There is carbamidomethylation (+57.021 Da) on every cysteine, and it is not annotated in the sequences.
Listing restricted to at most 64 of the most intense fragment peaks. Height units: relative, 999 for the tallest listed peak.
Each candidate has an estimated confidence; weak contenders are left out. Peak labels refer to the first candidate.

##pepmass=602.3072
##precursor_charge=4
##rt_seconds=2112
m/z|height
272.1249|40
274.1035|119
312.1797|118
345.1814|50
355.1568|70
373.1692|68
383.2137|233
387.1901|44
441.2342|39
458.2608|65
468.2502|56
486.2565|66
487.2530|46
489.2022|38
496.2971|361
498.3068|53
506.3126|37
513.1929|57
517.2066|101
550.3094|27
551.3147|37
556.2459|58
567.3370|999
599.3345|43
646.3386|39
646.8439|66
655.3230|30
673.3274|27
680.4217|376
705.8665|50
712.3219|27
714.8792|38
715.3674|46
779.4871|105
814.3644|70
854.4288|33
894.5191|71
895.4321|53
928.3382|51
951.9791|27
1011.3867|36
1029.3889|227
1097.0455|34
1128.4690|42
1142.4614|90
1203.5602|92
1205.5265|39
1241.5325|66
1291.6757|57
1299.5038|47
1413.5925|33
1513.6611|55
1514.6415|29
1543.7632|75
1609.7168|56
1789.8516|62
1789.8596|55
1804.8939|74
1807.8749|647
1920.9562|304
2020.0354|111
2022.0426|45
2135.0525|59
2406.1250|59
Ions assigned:
mz,ion
312.1797,y2
383.2137,y3
496.2971,y4
567.3370,y5
680.4217,y6
779.4871,y7
894.5191,y8
1291.6757,y12
646.3386,y12++
714.8792,y13++
1543.7632,y14
1807.8749,y16
1920.9562,y17
2020.0354,y18
2135.0525,y19
387.1901,b4
486.2565,b5
599.3345,b6
814.3644,b15++
550.3094,y5-NH3
705.8665,y13-H2O++
1789.8596,y16-H2O
895.4321,y16-H2O++
951.9791,y17-H2O++
468.2502,b5-H2O
712.3219,b13-H2O++
1609.7168,b15-H2O
458.2608,a5
272.1249,int GDV
274.1035,int TGD
373.1692,int TGDV
513.1929,int PDNAD
517.2066,int TYDH
Putative peptide: LTGDVITYDHPDNADVIAIAHR - 0.99
Modifications: none | Formula: C105H164N30O35 | Matched intensity: 73% | Backbone bonds with an ion: 14 of 21 | Protein match: Tetratricopeptide repeat family protein (CCNA_00141, A0A0H3C4K3) | Species: Caulobacter vibrioides | Precursor neutral mass: 2405.200 Da

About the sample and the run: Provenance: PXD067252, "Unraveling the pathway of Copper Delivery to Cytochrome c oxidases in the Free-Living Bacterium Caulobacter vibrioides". The sample analysed here came from Caulobacter vibrioides NA1000. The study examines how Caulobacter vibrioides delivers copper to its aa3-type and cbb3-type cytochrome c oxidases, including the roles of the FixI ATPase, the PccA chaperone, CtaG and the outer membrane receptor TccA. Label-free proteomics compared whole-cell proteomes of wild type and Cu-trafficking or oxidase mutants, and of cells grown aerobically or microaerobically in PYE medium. Experimental condition: strain: NA1000; material: whole cells. Proteins were proteolysed with trypsin. MS instrument: timsTOF Pro.